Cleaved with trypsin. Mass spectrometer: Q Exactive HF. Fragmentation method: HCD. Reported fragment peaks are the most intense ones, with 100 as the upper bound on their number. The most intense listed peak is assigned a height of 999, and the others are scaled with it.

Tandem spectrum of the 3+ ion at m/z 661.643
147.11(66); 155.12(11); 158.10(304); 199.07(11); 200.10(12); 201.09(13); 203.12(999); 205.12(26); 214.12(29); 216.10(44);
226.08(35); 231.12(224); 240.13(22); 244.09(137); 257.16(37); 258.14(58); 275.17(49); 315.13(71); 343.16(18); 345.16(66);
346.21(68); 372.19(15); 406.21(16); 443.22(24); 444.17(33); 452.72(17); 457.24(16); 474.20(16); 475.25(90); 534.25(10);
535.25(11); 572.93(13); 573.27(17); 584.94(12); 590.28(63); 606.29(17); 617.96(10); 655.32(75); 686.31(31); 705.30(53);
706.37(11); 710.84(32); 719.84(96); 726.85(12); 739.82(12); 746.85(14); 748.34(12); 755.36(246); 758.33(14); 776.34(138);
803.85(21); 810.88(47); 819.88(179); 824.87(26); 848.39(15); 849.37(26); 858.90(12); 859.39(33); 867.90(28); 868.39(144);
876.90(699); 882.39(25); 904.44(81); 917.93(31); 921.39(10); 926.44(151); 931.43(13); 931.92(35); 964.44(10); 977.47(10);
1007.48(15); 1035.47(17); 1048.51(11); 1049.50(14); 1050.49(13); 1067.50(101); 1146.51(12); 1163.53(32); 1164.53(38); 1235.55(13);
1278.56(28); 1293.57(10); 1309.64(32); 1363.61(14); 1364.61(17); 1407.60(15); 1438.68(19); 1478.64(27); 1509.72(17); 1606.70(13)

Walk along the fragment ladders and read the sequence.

Charge 3+ and m/z 661.643 put the neutral mass of the precursor at 1981.907 Da.

The y series is read from the C-terminus and starts from water plus a proton (19.018):
y1 147.11: +128.09 = K
y2 275.17: +128.06 = Q
y3 346.21: +71.04 = A
y4 475.25: +129.04 = E
y5 590.28: +115.03 = D
y6 705.30: +115.02 = D
y7 776.34: +71.04 = A
y8 904.44: +128.10 = K
y9 1067.50: +163.06 = Y
y ion 1309.64: +242.14 = a gap, perhaps E + L/I, or K + N
y ion 1438.68: +129.04 = E
y ion 1509.72: +71.04 = A
Going from the last y ion to the whole peptide (MH+): 473.19 = an open gap

The b ions, taken from the N-terminus, build up from a proton (1.007):
b2 231.12: +230.11 = a gap, perhaps M + V
b3 345.16: +114.04 = N
b4 474.20: +129.04 = E

Sequence with mass gaps: [230.11 Da]NEAE[242.14 Da]YKADDEAQK.

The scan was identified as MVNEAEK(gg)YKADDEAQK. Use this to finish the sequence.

230.11 = MV (calculated 230.109)
242.14 = K(gg) (calculated 242.138)
Its calculated mass is 1981.905 Da, and the precursor gives 1981.907.

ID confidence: secure
Ion assignments: y1 = 147.11, internal AQ = 200.10, internal EA = 201.09, a2 = 203.12, internal VN = 214.12, internal NE-CO = 216.10, internal NE-H2O = 226.08, b2 = 231.12, internal NE = 244.09, y2-H2O = 257.16, y2-NH3 = 258.14, y2 = 275.17, internal NEA = 315.13, internal VNE = 343.16, b3 = 345.16, y3 = 346.21, internal EK(gg) = 372.19, internal K(gg)Y = 406.21, internal AEK(gg) = 443.22, internal NEAE = 444.17, y8^2 = 452.72, y4-H2O = 457.24, b4 = 474.20, y4 = 475.25, y9^2 = 534.25, internal EK(gg)Y = 535.25, y14^3 = 584.94, y5 = 590.28, internal AEK(gg)Y = 606.29, y15^3 = 617.96, y10^2 = 655.32, y6 = 705.30, y11-H2O^2 = 710.84, y11^2 = 719.84, y12-NH3^2 = 746.85, y12^2 = 755.36, y7-H2O = 758.33, y7 = 776.34, y13-H2O^2 = 810.88, y13^2 = 819.88, y14-H2O^2 = 867.90, y14-NH3^2 = 868.39, y14^2 = 876.90, y8 = 904.44, y15-NH3^2 = 917.93, y15^2 = 926.44, y9-H2O = 1049.50, y9 = 1067.50, y10 = 1309.64, y11 = 1438.68, y12 = 1509.72